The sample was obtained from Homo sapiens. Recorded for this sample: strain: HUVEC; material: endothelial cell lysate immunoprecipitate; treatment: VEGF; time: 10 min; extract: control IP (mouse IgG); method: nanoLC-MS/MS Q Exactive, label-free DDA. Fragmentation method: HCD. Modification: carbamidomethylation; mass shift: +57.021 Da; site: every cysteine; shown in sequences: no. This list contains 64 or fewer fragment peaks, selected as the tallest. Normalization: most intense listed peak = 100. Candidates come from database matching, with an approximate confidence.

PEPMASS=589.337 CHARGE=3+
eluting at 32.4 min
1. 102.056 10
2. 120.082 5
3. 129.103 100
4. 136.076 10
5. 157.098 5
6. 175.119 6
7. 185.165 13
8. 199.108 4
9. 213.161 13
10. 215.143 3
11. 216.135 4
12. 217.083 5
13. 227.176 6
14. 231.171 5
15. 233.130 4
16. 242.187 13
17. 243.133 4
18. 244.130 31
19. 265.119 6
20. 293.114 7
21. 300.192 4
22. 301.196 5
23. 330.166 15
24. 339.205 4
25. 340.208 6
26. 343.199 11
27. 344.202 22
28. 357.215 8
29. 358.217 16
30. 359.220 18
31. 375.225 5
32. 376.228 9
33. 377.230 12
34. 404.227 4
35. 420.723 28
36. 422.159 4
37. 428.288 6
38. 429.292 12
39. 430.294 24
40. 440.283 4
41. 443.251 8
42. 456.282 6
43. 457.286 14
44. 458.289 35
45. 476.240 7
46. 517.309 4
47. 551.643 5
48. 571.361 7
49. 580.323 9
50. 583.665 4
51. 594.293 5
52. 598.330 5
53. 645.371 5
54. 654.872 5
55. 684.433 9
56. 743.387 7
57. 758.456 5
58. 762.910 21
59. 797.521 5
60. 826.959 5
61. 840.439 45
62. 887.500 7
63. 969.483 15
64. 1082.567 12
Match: LKTDLLLEPYNKYR
Estimated confidence: 98%
Mods: none | Chemical formula: C82H132N20O23 | Bonds covered: 10 of 13 | Source protein: Myosin-9 (MYH9, P35579) | Measured neutral mass: 1764.989 Da | Residues whose order the peaks leave open: T3-D4, N11-Y13
Fragment assignments: 102.056 Imm-E | 136.076 Imm-Y | 175.119 y1 | 242.187 b2 | 330.166 internal TDL | 420.723 y6 2+ | 443.251 internal TDLL | 476.240 y7-H2O 2+ | 551.643 y13 3+ | 580.323 y4 | 583.665 p-NH3 3+ | 598.330 y9 2+ | 654.872 y10 2+ | 684.433 b6 | 743.387 y5 | 762.910 y12 2+ | 797.521 b7 | 826.959 y13 2+ | 840.439 y6 | 969.483 y7 | 1082.567 y8